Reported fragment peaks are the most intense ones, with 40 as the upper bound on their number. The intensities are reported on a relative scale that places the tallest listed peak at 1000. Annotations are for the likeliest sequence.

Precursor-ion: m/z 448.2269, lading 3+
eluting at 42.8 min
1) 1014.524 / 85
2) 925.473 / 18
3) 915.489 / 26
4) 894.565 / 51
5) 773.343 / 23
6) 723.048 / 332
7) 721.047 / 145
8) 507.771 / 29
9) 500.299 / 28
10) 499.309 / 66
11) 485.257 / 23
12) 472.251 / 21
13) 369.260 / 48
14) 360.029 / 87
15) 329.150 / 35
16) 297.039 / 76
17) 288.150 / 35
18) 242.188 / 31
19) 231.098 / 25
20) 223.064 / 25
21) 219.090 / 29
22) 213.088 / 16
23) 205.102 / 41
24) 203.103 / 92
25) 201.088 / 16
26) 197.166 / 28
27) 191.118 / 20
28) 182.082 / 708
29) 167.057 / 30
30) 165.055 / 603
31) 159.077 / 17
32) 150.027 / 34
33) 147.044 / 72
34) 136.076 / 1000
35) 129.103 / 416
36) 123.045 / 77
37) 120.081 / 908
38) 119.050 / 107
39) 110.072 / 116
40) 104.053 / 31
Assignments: y1 = 182.082; y2 = 329.150; b2 = 242.188; b8++ = 472.251; b9 = 1014.524; b9++ = 507.771; b8-H2O = 925.473; int. EA = 201.088; int. TE-CO = 203.103; int. TE-H2O = 213.088; int. TE = 231.098; immonium F = 120.081; immonium Y = 136.076
Likeliest peptide: KLKNDNTEAFY
Posterior probability: 0.90
Mods: none
Molecular formula: C60H91N15O20
Monoisotopic mass: 1341.6565 Da
Backbone bonds with an ion: 4 of 10
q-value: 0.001
Protein: DnaJ homolog subfamily C member 3 (DNAJC3, Q13217)
Protein's organism: Homo sapiens

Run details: In terms of species, the sample is from Homo sapiens. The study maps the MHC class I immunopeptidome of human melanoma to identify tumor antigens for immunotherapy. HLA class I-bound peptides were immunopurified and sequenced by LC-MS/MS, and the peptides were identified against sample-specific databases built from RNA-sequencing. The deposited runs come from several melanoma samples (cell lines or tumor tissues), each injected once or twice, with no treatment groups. Sample conditions: extract: MHC class I immunoprecipitated peptides. No protease was used to prepare these peptides. These spectra were measured on orbitrap.